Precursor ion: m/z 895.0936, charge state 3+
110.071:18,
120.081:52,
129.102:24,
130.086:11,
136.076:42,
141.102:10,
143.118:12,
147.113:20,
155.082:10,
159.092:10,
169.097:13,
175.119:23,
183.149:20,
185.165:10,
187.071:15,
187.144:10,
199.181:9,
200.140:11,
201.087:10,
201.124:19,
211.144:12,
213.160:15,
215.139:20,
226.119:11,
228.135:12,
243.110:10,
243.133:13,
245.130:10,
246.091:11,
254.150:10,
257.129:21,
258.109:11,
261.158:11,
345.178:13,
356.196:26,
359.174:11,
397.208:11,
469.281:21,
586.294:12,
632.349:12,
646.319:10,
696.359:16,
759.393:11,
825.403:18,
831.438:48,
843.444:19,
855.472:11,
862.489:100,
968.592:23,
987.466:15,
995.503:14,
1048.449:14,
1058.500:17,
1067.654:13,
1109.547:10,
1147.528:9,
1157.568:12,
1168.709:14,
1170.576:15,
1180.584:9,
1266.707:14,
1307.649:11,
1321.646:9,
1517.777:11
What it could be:
1) NMLQNNGFEVVGEAANGLEGLESYK - 90%
Modified residues: none
Calculated mass: 2682.2595 Da
Mass error: -0.2 ppm
Matched intensity: 28%
Backbone bonds with an ion: 11 of 24
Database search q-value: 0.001
Taxon: Dehalobacter restrictus
Precursor neutral mass: 2682.259 Da
Residues whose order the peaks leave open: N1-M2, Q4-E9, V11-A14, G17-L18, G20-E22, S23-Y24
Annotation: 120.08 = F immonium, 129.10 = y1-H2O, 130.09 = y1-NH3, 136.08 = Y immonium, 147.11 = y1, 243.11 = int ANG, 246.09 = b2, 258.11 = int GEA, 359.17 = b3, 397.21 = y3, 696.36 = y6, 825.40 = y7, 995.50 = y9, 1048.45 = b9, 1109.55 = y10, 1147.53 = b10, 1180.58 = y11

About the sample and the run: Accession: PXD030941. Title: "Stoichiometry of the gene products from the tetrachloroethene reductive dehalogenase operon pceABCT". Taxonomy: Dehalobacter restrictus. Protein cleavage by trypsin. Acquired on Orbitrap Exploris 480 with HCD.